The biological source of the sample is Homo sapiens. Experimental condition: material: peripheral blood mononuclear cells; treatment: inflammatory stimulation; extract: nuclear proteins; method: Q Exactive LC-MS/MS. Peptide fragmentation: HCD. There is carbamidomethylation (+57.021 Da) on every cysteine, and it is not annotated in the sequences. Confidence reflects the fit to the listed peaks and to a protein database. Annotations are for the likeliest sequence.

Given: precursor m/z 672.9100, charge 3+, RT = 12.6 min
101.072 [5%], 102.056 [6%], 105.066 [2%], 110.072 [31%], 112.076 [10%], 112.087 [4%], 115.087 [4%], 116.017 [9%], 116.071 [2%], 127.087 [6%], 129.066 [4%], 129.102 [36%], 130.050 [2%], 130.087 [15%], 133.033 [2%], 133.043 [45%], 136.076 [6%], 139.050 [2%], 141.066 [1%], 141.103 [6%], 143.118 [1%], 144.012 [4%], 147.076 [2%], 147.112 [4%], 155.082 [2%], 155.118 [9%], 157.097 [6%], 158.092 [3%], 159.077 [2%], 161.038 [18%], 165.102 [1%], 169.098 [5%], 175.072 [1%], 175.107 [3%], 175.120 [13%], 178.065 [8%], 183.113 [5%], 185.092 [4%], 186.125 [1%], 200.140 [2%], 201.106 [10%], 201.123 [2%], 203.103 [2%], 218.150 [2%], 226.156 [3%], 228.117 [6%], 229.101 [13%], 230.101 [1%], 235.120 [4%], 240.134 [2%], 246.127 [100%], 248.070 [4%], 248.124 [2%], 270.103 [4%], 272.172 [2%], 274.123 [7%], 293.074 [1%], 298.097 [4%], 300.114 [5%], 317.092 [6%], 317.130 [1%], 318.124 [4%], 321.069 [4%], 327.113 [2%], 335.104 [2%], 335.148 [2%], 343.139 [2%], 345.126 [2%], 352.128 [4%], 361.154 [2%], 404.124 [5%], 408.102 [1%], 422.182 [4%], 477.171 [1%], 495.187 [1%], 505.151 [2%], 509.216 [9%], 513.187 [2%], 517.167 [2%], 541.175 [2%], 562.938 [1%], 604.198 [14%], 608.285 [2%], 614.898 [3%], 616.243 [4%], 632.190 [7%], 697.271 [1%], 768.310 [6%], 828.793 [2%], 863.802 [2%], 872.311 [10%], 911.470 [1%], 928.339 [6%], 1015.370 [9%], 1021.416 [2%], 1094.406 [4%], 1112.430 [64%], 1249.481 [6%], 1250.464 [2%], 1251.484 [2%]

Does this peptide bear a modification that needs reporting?
No.

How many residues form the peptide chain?
The peptide has 16 residues.

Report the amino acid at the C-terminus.
R = arginine.

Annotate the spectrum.
imm(H) 110.072 | imm(R-NH3) 112.087 | a1 133.043 | int(SS-CO) 147.076 | int(PS-CO) 157.097 | y1-NH3 158.092 | int(SS) 175.072 | y1 175.120 | int(IS-H2O) 183.113 | int(PS) 185.092 | int(IS) 201.123 | int(HP) 235.120 | a2 246.127 | int(SC) 248.070 | int(CH-CO) 270.103 | b2 274.123 | int(CC-CO) 293.074 | int(CH) 298.097 | int(SSC-H2O) 317.092 | y2-NH3 318.124 | int(CC) 321.069 | int(SSC) 335.104 | y2 335.148 | b3-H2O 343.139 | b3 361.154 | int(SCC) 408.102 | y3 422.182 | int(PSCC) 505.151 | y4 509.216 | y5 608.285 | y10-H2O++ 616.243 | y6 768.310 | y13++ 828.793 | y14-NH3++ 863.802 | y14++ 872.311 | y7 928.339 | y8 1015.370 | y9-H2O 1094.406 | y9 1112.430 | y10 1249.481

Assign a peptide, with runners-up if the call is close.
* CISSCCHPSCCVSSCR (confident)

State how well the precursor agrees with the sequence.
The error is -5.8 ppm relative to the theoretical m/z of 672.9139.

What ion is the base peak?
Peak m/z 246.127 -> a2: the first 2 residues (CI), charge 1+, minus CO.